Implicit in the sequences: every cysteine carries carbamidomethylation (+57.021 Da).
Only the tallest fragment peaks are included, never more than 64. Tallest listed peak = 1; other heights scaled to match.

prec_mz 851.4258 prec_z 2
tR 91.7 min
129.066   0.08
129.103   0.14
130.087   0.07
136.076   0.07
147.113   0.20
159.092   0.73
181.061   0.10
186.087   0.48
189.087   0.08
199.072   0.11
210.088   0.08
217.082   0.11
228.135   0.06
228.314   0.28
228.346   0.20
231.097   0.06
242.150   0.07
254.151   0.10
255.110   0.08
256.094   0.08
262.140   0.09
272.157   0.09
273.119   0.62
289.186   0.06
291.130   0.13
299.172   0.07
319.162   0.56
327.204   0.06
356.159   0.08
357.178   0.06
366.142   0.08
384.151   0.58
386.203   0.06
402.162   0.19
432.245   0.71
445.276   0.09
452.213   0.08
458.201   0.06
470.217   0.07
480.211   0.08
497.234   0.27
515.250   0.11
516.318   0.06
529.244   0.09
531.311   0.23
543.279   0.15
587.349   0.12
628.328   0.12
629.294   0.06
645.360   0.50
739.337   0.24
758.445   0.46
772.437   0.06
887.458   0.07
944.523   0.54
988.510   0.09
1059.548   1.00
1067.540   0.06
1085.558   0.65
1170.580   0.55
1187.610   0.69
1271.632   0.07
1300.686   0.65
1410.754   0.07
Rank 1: ESGQLQDWLNVLGDK
Certainty: 99%
Alternatives: -
Elemental formula: C74H116N20O26
Calculated mass: 1700.8370 Da
Error: +0.0 ppm
Backbone bonds with an ion: 12 of 14
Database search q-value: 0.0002
Source protein: Cyclolysin (cya, A0AAX2J0F3)
Location: 300-314
Organism: Kingella kingae
Interpreted peaks: 1059.548: y(9), 159.092: immonium W, 432.245: y(4), 1187.610: y(10), 1300.686: y(11), 273.119: internal SGQ, 384.151: b(4)-H2O, 319.162: y(3), 1170.580: y(10)-NH3, 944.523: y(8), 645.360: y(6), 186.087: internal GQ, 758.445: y(7), 497.234: b(5)-H2O, 531.311: y(5), 147.113: y(1), 402.162: b(4), 129.103: y(1)-H2O, 628.328: y(6)-NH3, 199.072: b(2)-H2O, 217.082: b(2), 515.250: b(5), 529.244: internal DWLN, 262.140: y(2), 189.087: a(2), 256.094: b(3)-H2O, 255.110: internal SGQ-H2O, 130.087: y(1)-NH3, 1410.754: y(12)-H2O, 299.172: internal GQL, 242.150: internal QL, 357.178: internal LQD, 327.204: internal LNV, 386.203: internal SGQL, 228.135: internal LN

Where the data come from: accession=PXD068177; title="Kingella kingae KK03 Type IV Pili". The sample was taken from Kingella kingae PYKK081. Sample conditions: strain: KK03; genotype: wild type; material: purified type IV pili; medium: chocolate agar. The protease used was trypsin. Instrument = Orbitrap Exploris 480.